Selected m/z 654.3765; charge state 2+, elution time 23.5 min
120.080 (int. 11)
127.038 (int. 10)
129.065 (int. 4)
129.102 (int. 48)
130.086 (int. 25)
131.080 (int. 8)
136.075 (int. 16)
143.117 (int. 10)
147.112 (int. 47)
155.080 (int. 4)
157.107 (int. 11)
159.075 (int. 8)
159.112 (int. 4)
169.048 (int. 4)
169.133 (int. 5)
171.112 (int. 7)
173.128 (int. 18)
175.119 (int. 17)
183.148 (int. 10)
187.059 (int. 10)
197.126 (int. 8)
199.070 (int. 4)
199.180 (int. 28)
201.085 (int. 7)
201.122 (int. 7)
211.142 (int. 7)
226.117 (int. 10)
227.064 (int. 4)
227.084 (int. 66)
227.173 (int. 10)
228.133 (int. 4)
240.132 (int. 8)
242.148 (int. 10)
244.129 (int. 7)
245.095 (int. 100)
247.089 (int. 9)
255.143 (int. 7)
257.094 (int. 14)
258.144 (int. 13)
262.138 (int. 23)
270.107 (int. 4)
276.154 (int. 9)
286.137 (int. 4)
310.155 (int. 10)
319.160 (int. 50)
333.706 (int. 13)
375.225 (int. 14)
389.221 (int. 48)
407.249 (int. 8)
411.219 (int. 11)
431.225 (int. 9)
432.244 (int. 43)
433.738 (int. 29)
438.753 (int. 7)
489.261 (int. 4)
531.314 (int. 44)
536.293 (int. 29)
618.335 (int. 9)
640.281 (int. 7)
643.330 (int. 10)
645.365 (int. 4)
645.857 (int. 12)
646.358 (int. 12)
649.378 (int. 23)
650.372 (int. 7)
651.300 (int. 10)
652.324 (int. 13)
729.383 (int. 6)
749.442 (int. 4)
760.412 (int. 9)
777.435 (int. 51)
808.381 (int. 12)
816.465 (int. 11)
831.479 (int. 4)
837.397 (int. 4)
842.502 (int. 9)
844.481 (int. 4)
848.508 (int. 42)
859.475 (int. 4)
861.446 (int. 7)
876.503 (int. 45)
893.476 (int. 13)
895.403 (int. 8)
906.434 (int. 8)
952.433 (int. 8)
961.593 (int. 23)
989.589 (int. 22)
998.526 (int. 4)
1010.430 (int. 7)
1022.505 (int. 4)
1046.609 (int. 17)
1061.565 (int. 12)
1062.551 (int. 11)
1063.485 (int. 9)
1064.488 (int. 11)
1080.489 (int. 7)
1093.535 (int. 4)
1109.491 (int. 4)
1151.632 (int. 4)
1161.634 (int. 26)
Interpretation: RHIEIQVLGDK 99%
Molecular formula: C57H98N18O17
Explained intensity: 47%
Bonds covered: 9 of 10
Taxon: Homo sapiens
Precursor neutral mass: 1306.738 Da
Specificity: one end was not made by the enzyme
Stretches of unproven order: H2-I3
Labelled peaks: 129.10: y1-H2O, 130.09: y1-NH3, 147.11: y1, 244.13: y2-H2O, 262.14: y2, 276.15: b2-H2O, 286.14: internal LGD, 319.16: y3, 389.22: b6++, 407.25: b3, 432.24: y4, 438.75: b7++, 531.31: y5, 536.29: b4, 645.37: prec-H2O++, 645.86: prec-NH3++, 646.36: prec-NH3++ isotope, 649.38: b5, 749.44: a6, 760.41: b6-NH3, 777.44: b6, 848.51: a7, 859.48: b7-NH3, 876.50: b7, 961.59: a8, 989.59: b8, 1046.61: b9, 1151.63: y10, 1161.63: b10

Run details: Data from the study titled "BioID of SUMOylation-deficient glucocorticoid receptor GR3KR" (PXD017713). Taxon: Homo sapiens. Sample conditions: strain: Flp-In 293 T-REx; material: cells; genotype: BirA*-GR3KR SUMOylation-deficient glucocorticoid receptor (K277,293,703R), tetracycline-inducible; treatment: dexamethasone; time: 6 h; extract: Strep-Tactin biotin pull-down. The proteins had been digested by trypsin. Acquisition: HCD on LTQ Orbitrap Elite.